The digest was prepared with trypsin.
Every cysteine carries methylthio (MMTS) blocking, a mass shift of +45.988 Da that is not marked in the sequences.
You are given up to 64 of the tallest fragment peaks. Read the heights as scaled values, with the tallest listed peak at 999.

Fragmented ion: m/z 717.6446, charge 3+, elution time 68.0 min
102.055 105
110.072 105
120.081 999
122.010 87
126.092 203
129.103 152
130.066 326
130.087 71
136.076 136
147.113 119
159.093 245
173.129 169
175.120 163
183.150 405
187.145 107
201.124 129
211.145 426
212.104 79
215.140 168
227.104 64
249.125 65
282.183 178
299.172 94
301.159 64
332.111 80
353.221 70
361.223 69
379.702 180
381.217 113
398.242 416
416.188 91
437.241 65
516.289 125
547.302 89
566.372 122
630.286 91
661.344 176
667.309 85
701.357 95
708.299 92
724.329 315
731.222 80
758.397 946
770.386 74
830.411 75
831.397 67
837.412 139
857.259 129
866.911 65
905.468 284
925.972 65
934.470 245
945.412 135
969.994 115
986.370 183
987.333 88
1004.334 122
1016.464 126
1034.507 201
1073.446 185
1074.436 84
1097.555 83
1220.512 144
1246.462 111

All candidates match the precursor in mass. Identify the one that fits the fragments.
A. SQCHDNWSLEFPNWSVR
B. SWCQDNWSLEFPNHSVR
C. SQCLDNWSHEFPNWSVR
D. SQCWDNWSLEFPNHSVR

SQCHDNWSLEFPNWSVR, candidate A.

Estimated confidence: firm
Explained peaks: 120.081 is immonium F, 758.397 is y6, 905.468 is y7, 159.093 is immonium W, 1034.507 is y8, 379.702 is y6²⁺, 661.344 is y5, 175.120 is y1, 1004.334 is b8, 1246.462 is b10, 102.055 is immonium E, 110.072 is immonium H, 547.302 is y4, 731.222 is b6, 361.223 is y3